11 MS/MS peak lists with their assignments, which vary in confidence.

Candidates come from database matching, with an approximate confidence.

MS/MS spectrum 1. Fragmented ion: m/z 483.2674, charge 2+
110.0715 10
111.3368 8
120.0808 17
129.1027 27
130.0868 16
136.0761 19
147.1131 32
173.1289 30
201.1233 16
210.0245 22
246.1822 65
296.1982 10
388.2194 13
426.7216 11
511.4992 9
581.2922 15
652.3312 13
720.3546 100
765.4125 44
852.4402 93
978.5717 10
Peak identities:
129.1027  y1-H2O+
130.0868  y1-NH3+
147.1131  y1+
173.1289  a2+
201.1233  b2+
246.1822  y2+
296.1982  b3-H2O+
426.7216  y8++
581.2922  y5+
652.3312  y6+
720.3546  b7+
765.4125  y7+
852.4402  y8+
Top candidate: ISLAPTDVK, carrying a sodium ion in place of a proton (+21.982 Da) at an undetermined site
Probability correct: 90%
Protein: Ataxin-2-like protein (ATXN2L, Q8WWM7)

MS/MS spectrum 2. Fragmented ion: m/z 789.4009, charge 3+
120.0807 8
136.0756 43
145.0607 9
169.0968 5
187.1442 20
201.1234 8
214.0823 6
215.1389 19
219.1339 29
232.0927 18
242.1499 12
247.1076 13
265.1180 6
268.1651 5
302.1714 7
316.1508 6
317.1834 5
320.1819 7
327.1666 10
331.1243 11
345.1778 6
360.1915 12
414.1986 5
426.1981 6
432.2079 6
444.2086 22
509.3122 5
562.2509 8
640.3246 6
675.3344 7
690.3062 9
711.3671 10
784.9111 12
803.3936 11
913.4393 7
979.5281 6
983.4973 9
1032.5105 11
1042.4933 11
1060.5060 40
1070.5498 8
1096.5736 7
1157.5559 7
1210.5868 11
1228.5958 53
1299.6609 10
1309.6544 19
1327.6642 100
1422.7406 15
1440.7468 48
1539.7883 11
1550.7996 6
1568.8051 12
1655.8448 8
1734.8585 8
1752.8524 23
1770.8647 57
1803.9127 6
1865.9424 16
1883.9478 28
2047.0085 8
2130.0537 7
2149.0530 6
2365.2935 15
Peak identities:
120.0807  imm. F
169.0968  b2+
784.9111  y14++
1550.7996  y14-H2O+
1568.8051  y14+
Top candidate: APPAELSMAPPPPRSVSQETFR with an M+1 precursor
Probability correct: 30%
Runners-up: none of these (70%)

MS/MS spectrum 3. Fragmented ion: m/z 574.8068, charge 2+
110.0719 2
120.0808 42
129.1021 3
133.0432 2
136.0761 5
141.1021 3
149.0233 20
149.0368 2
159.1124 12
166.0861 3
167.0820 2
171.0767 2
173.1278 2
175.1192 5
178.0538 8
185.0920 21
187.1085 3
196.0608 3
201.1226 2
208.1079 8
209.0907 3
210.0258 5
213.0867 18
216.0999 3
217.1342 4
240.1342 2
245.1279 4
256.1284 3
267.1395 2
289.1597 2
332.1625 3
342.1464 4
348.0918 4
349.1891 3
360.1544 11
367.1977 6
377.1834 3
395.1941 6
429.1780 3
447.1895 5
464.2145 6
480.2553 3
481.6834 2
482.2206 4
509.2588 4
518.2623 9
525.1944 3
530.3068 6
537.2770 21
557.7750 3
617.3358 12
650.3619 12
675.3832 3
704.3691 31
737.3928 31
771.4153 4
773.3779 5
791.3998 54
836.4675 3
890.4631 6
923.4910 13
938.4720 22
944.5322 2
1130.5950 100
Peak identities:
136.0761  imm. Y
175.1192  y1+
208.1079  b2-H2O+
209.0907  b2-NH3+
395.1941  b4-NH3+
480.2553  y4+
482.2206  b5-NH3+
537.2770  y5+
650.3619  y6+
737.3928  y7+
836.4675  y8+
923.4910  y9+
Top candidate: QPSVSLGAAYR
Probability correct: 99%
Protein: RNA-binding protein 14 (RBM14, Q96PK6); Stretches of unproven order: Q1-P2, A8-Y10

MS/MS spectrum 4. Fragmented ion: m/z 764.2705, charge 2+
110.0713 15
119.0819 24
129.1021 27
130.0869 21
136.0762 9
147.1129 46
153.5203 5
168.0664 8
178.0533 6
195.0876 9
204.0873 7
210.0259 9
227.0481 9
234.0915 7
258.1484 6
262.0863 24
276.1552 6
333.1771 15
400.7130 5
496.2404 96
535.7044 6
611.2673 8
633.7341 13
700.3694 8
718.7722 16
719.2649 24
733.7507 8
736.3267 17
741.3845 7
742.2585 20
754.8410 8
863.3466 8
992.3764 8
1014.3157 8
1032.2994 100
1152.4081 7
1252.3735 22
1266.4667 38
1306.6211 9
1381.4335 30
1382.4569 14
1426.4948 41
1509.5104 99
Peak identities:
129.1021  y1-H2O+
130.0869  y1-NH3+
136.0762  imm. Y
147.1129  y1+
234.0915  a2+
258.1484  y2-H2O+
262.0863  b2+
276.1552  y2+
333.1771  y3+
496.2404  y4+
611.2673  y5+
633.7341  y10++
863.3466  y7+
992.3764  y8+
1032.2994  b8+
1152.4081  y9+
1252.3735  b10+
1266.4667  y10+
1381.4335  b11+
1426.4948  y11+
Top candidate: TC[Carbamidomethyl]NC[Carbamidomethyl]ETEDYGEK + a sodium ion in place of a proton (+21.982 Da) (site open)
Probability correct: 90%
Protein: Heterogeneous nuclear ribonucleoprotein U (HNRNPU, Q00839)

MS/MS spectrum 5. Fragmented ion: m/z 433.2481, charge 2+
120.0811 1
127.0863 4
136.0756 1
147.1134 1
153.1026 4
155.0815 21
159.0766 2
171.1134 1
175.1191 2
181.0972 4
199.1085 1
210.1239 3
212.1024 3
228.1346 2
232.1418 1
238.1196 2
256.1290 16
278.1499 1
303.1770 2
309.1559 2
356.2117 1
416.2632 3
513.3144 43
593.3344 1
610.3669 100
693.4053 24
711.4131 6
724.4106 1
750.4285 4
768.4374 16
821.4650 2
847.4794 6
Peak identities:
127.0863  a2+
155.0815  b2+
159.0766  internal GT
171.1134  internal TP-CO
175.1191  y1+
181.0972  internal TP-H2O
199.1085  internal TP
228.1346  a3+
232.1418  y2+
238.1196  b3-H2O+
256.1290  b3+
303.1770  y3+
356.2117  y7++
416.2632  y4+
513.3144  y5+
610.3669  y6+
693.4053  y7-H2O+
711.4131  y7+
750.4285  y8-H2O+
768.4374  y8+
Top candidate: PGTPPIAGR
Probability correct: 99%
Protein: Protein PRRC2C (PRRC2C, Q9Y520); Stretches of unproven order: none

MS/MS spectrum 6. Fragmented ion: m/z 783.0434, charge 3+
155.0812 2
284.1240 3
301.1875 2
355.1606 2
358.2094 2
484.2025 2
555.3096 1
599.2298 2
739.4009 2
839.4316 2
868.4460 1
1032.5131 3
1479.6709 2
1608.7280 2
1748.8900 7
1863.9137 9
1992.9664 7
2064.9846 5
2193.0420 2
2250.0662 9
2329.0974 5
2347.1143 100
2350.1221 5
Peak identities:
155.0812  b2+
284.1240  b3+
301.1875  y3+
355.1606  b4+
358.2094  y4+
484.2025  b5+
599.2298  b6+
739.4009  y9+
839.4316  y17++
868.4460  y10+
1032.5131  y21++
1479.6709  b14+
1608.7280  b15+
1748.8900  y18+
1863.9137  y19+
1992.9664  y20+
2193.0420  y22+
2250.0662  y23+
2347.1143  precursor+
Top candidate: PGEAEDAAERPLQDEPAAAAGPGK
Probability correct: 90%
Protein: Zinc finger CCHC domain-containing protein 3 (ZCCHC3, Q9NUD5); Stretches of unproven order: A8-D14, P16-A20, P22-K24

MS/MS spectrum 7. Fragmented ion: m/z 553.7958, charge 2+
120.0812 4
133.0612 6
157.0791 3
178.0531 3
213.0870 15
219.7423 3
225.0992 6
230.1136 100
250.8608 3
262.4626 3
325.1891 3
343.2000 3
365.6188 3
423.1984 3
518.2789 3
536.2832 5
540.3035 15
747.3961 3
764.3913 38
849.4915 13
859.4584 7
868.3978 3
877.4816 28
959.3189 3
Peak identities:
133.0612  y1+
213.0870  y2-NH3+
225.0992  b2+
230.1136  y2+
325.1891  b6++
343.2000  y3+
423.1984  b4+
518.2789  b5-H2O+
536.2832  b5+
540.3035  internal PTILD
764.3913  b7+
849.4915  a8+
859.4584  b8-H2O+
877.4816  b8+
Top candidate: SHPTILDIPN
Probability correct: 99%
Protein: Helicase MOV-10 (MOV10, Q9HCE1); Stretches of unproven order: S1-H2, P3-T4

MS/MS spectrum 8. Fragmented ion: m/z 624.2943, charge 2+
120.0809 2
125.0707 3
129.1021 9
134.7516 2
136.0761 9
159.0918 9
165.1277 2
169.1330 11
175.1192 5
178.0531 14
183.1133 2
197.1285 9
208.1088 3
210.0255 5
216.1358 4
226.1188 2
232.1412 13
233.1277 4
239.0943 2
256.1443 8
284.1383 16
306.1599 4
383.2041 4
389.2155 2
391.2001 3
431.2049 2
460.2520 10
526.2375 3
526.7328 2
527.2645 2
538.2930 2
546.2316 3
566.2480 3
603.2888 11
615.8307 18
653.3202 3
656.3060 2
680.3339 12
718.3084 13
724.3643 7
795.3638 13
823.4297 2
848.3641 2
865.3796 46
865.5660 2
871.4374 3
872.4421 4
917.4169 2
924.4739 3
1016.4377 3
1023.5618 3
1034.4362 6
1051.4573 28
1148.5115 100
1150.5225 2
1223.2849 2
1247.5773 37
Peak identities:
120.0809  imm. F
159.0918  imm. W
169.1330  a2+
175.1192  y1+
197.1285  b2+
232.1412  y2+
256.1443  internal PW-CO
284.1383  internal PW
383.2041  b3+
431.2049  internal PWF
526.2375  y8++
546.2316  internal PWFD
566.2480  y9-NH3++
603.2888  y5+
718.3084  y6+
848.3641  y7-NH3+
865.3796  y7+
1016.4377  b8+
1034.4362  y8-NH3+
1051.4573  y8+
1148.5115  y9+
1247.5773  precursor+
Top candidate: VPWFDQQN[Deamidated]GR
Probability correct: 98%
Protein: Histone H1.10 (H1-10, Q92522); Stretches of unproven order: Q6-N8

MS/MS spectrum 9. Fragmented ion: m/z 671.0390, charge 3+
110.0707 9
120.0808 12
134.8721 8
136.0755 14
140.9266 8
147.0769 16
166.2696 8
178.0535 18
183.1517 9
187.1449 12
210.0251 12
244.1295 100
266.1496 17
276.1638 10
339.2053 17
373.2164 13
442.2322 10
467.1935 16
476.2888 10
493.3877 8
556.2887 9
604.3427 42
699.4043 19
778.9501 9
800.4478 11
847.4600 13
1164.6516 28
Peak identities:
147.0769  y1+
244.1295  b2+
266.1496  internal PPA
276.1638  b5++
339.2053  b3-H2O+
373.2164  b7++
476.2888  internal PPAPI
604.3427  internal PPAPIQ
1164.6516  b11+
Top candidate: KDLPPPPPPPQPPAPIQPQ
Probability correct: 90%
Protein: Protein PRRC2C (PRRC2C, Q9Y520); Stretches of unproven order: K1-D2, L3-P5, P8-Q11, P12-P18

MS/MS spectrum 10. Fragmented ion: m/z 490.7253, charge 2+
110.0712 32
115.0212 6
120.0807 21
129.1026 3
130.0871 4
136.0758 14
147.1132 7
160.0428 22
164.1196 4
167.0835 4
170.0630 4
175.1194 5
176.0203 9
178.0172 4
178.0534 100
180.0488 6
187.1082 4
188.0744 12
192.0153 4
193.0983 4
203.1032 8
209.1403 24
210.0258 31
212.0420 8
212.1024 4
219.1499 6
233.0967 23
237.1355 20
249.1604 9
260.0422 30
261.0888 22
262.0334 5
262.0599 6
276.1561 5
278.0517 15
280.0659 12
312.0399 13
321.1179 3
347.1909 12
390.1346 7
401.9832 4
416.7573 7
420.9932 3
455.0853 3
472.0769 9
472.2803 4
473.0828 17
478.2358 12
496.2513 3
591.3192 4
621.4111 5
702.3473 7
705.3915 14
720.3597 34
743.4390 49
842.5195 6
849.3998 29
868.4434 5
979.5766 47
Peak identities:
129.1026  y1-H2O+
130.0871  y1-NH3+
147.1132  y1+
233.0967  a2+
261.0888  b2+
276.1561  y2+
347.1909  y3+
390.1346  b3+
478.2358  y4+
591.3192  y5+
702.3473  y6-H2O+
720.3597  y6+
849.3998  y7+
Top candidate: MEEIMAEK
Probability correct: 99%
Protein: Probable ATP-dependent RNA helicase DDX17 (DDX17, Q92841); Stretches of unproven order: none

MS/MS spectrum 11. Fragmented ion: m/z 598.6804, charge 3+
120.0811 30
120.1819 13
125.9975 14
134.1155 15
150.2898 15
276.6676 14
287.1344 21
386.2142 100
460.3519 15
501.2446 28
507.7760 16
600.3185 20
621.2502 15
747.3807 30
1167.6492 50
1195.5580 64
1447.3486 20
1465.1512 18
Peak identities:
120.0811  imm. F
287.1344  b3+
386.2142  y3+
501.2446  y4+
600.3185  y5+
747.3807  y6+
1167.6492  y10+
Top candidate: SAQVIKPPLIFVDPNR
Probability correct: 90%
Protein: Treacle protein (TCOF1, Q13428); Stretches of unproven order: S1-Q3, V4-K6, P7-I10, P14-R16

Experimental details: The analysed material came from Homo sapiens. The study asks how the ubiquitin ligase adaptor SPOP modifies ZMYND8 in clear cell renal cell carcinoma and drives mTOR inhibitor resistance. For this dataset, tagged ZMYND8 was co-expressed with ubiquitin and SPOP in 293T cells and immunopurified (anti-HA or anti-Flag) to map ubiquitination sites. The peptides come from proteins digested with trypsin. The mass spectrometer used for acquisition was LTQ Orbitrap Elite. Fragments with a clear isotope pattern were recalculated as singly charged ions.